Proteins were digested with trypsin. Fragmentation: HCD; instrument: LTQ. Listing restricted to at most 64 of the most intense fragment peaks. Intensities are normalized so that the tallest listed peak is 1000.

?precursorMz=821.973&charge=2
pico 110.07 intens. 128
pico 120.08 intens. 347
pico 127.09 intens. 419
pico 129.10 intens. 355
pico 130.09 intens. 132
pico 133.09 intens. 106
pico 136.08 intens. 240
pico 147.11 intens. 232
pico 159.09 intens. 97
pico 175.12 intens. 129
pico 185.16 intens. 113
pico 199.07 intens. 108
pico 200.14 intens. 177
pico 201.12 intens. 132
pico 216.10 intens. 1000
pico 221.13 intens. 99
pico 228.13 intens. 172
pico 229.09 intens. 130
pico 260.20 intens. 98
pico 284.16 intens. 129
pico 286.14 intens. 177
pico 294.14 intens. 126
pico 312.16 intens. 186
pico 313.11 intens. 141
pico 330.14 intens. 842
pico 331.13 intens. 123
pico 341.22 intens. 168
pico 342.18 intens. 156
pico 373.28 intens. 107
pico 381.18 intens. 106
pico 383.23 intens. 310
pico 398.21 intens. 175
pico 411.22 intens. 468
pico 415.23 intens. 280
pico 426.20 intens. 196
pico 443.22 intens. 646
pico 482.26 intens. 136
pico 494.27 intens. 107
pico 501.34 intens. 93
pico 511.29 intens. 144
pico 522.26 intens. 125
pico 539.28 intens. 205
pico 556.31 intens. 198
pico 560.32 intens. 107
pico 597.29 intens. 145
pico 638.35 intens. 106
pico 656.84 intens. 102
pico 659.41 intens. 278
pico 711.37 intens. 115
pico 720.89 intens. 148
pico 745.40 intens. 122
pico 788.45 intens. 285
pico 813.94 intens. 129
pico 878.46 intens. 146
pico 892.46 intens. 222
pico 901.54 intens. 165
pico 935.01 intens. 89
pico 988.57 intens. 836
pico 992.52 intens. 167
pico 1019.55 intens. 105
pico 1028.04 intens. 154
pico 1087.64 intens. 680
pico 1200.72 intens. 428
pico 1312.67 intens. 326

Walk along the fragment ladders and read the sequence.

Since the precursor at m/z 821.973 has charge 2+, its neutral mass is 1641.931 Da.

y fragments, read from the C-terminus, starting with one water and one proton (19.018):
y1 147.11: +128.09 = K
y2 260.20: +113.09 = L/I
y3 373.28: +113.08 = L/I
y4 501.34: +128.06 = Q
y6 659.41: +158.07 = a gap consistent with A + S, or G + T
y7 788.45: +129.04 = E
y8 901.54: +113.09 = L/I
y9 988.57: +87.03 = S
y10 1087.64: +99.07 = V
y11 1200.72: +113.08 = L/I
What is left from the last y ion to MH+: 442.22 = a stretch of undetermined residues

b series, read from the N-terminus, beginning at a proton (1.007):
b2 216.10: +215.09 = a gap consistent with N + T, or Q + S
b3 330.14: +114.04 = N
b4 443.22: +113.08 = L/I
b5 556.31: +113.09 = L/I

These singly charged ions give only part of the sequence: [215.09 Da]NLLVSLE[158.07 Da]QLLK. L is written for L/I.

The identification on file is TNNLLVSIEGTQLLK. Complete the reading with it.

215.09 Da is TN, whose residues add up to 215.091.
158.07 Da is GT, whose residues add up to 158.069.
Calculated mass 1641.930 Da; observed 1641.931 Da.

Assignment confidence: 99%
Fragment assignments: 147.11 y1, 260.20 y2, 373.28 y3, 501.34 y4, 659.41 y6, 788.45 y7, 901.54 y8, 988.57 y9, 1087.64 y10, 1200.72 y11, 216.10 b2, 330.14 b3, 443.22 b4, 556.31 b5, 129.10 y1-H2O, 130.09 y1-NH3, 199.07 b2-NH3, 313.11 b3-NH3, 426.20 b4-NH3, 539.28 b5-NH3, 638.35 b6-NH3, 415.23 a4, 200.14 internal-NL-CO, 201.12 internal-SI, 228.13 internal-NL, 229.09 internal-NN, 341.22 internal-NLL, 342.18 internal-NNL